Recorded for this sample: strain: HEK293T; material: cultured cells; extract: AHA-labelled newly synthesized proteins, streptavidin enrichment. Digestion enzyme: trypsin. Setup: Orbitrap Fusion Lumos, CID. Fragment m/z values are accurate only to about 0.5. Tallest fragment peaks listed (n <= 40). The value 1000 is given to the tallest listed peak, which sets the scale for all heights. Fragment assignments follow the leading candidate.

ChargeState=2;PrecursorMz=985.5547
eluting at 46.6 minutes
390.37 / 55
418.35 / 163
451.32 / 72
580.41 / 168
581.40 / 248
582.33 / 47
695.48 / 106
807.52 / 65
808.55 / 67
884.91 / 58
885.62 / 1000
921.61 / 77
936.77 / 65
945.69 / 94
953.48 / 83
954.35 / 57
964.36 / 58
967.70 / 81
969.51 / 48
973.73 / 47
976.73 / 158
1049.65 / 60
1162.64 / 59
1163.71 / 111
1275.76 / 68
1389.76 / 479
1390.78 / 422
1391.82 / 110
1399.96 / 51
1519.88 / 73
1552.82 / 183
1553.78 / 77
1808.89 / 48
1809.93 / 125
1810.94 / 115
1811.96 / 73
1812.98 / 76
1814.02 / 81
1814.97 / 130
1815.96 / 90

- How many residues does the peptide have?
  12 residues long.

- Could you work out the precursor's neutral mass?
  Taking the proton mass 1.00728 off the m/z and then multiplying by 2 gives 1969.095 Da.

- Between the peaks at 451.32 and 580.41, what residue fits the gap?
  A gap of 129.09 fits glutamate (E), residue mass 129.04.

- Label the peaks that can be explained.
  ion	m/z
y1 +K[TMTpro]	451.32
y2 +E	580.41
y3 +D	695.48
y4 +L	808.55
y8	1163.71
y10 +PE	1389.76
y11 +Y	1552.82
b1 +[TMTpro]-L	418.35
b2 +Y	581.40
b4 +PE	807.52
b8	1162.64
b11 +LDE	1519.88
a1	390.37
prec-H2O++	976.73
y11 iso1	1553.78

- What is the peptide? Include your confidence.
  [TMTpro]-LYPEGGQLLDEK[TMTpro]
P(correct): 0.99

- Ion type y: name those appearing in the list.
  y1, y2, y3, y4, y8, y10 and y11.

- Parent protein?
  Sestrin-2 (SESN2, P58004), residues 355 to 366.

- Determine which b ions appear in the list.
  b1, b2, b4, b8 and b11.